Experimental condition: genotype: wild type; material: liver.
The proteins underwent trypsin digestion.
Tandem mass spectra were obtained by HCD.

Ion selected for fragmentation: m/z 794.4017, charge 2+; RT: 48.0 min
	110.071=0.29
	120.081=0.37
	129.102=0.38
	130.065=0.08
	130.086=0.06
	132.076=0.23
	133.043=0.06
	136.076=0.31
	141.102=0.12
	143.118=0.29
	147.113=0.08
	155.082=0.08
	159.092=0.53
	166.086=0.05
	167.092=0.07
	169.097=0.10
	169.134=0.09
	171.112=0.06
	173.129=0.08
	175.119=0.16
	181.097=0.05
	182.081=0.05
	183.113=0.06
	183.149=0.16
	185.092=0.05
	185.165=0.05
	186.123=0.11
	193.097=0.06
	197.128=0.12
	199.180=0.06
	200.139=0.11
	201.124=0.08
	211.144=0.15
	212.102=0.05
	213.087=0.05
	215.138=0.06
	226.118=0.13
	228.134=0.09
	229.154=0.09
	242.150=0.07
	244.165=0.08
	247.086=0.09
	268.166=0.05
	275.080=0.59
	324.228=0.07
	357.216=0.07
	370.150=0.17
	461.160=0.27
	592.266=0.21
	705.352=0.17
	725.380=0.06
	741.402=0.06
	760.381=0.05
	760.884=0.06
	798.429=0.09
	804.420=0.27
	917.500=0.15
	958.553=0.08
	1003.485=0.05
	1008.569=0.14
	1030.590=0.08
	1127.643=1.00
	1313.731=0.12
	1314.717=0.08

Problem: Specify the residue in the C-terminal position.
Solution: Arginine, i.e. R.

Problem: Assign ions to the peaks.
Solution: 175.119 -> y1; 592.266 -> y6; 705.352 -> y7; 804.420 -> y8; 917.500 -> y9; 1030.590 -> y10; 1127.643 -> y11; 1313.731 -> y12; 275.080 -> b2; 461.160 -> b3; 247.086 -> a2; 228.134 -> IGG internal; 324.228 -> PLI internal; 133.043 -> immonium C(cam); 159.092 -> immonium W

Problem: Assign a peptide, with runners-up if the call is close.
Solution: NC[+57.0215]WPLIVIGGSSER
Conf.: 99%
Next best: none

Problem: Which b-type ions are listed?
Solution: b2 and b3.

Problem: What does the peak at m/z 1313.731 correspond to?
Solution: m/z 1313.731 is identified as y12, representing the last 12 residues (WPLIVIGGSSER), charge 1+.